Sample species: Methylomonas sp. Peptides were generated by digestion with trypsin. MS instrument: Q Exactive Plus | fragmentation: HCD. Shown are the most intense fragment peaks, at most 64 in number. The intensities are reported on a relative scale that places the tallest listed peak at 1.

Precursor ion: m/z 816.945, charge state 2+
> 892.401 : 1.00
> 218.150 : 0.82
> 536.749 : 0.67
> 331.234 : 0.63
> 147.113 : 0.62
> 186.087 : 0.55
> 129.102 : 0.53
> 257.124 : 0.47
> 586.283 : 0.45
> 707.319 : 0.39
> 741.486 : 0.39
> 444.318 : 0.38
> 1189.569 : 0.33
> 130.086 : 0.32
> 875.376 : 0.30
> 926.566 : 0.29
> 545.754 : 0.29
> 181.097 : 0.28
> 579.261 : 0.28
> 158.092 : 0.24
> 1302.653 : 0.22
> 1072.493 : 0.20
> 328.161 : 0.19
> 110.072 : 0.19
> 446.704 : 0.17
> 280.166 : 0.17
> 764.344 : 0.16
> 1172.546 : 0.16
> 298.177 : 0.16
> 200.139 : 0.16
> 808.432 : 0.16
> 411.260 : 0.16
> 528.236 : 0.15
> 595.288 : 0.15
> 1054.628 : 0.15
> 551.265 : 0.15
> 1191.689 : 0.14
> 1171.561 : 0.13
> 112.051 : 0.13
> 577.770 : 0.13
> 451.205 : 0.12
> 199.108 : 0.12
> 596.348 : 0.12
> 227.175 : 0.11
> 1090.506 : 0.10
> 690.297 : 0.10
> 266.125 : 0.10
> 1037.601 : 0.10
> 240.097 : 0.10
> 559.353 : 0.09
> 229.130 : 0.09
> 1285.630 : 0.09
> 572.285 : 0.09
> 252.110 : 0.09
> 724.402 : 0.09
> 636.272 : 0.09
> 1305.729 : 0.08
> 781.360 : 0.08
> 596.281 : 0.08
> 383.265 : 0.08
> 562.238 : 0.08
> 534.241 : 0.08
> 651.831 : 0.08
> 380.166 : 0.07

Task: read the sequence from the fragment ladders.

The precursor at m/z 816.945 with charge 2+ has a neutral mass of 1631.875 Da.

With water plus a proton (19.018) as the starting point, the y ladder from the C-terminus reads:
y1 147.113: +128.095 = K
y2 218.150: +71.037 = A
y3 331.234: +113.084 = L/I
y4 444.318: +113.084 = L/I
y ion 741.486: +297.168 = unidentified residues
y ion 926.566: +185.080 = possibly A + N, or G + Q
y ion 1054.628: +128.062 = Q
y ion 1191.689: +137.061 = H
y ion 1305.729: +114.040 = N
From the final y ion to the full peptide (MH+): 327.15 = unidentified residues

b-ion series, N-terminus onward, starting at 1.007 (a proton):
b2 186.087: +185.080 = possibly A + N, or G + Q
b3 257.124: +71.037 = A
b4 328.161: +71.037 = A
b6 579.261: +251.100 = possibly H + N
b7 707.319: +128.058 = Q
b8 764.344: +57.025 = G
b9 892.401: +128.057 = Q
b11 1090.506: +198.105 = possibly P + T
b12 1189.569: +99.063 = V
b13 1302.653: +113.084 = L/I
What is left from the last b ion to MH+ less water: 312.22 = perhaps R + R

These steps get as far as <185.080>AANHQGQ<198.105>VLLAK, leaving the gaps open. L is written for L/I.

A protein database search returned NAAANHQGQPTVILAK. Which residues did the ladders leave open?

185.080: NA, 185.080 by calculation
198.105: PT, 198.100 by calculation
Calculated mass 1631.874 Da; observed 1631.875 Da.

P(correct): 99%
Ion assignments:
ion	m/z
Imm-H	110.072
y1-H2O	129.102
y1-NH3	130.086
y1	147.113
a2	158.092
internal-PT-H2O	181.097
b2	186.087
internal-PT	199.108
y2-H2O	200.139
y2	218.150
internal-IL	227.175
a3	229.130
b3-NH3	240.097
internal-NH	252.110
b3	257.124
internal-HQ	266.125
internal-PTV-H2O	280.166
internal-PTV	298.177
b4	328.161
y3	331.234
internal-NHQ	380.166
internal-PTVI	411.260
y4	444.318
b9²⁺	446.704
internal-ANHQ	451.205
b11-H2O²⁺	536.749
b11²⁺	545.754
a6	551.265
b6-NH3	562.238
b6	579.261
b12-H2O²⁺	586.283
b12²⁺	595.288
y11²⁺	596.348
b13²⁺	651.831
b7-NH3	690.297
b7	707.319
y14²⁺	724.402
y7	741.486
b8	764.344
precursor-NH3²⁺	808.432
b9-NH3	875.376
b9	892.401
y9	926.566
y10-NH3	1037.601
y10	1054.628
b11-H2O	1072.493
b11	1090.506
b12-H2O	1171.561
b12-NH3	1172.546
b12	1189.569
y11	1191.689
b13-NH3	1285.630
b13	1302.653
y12	1305.729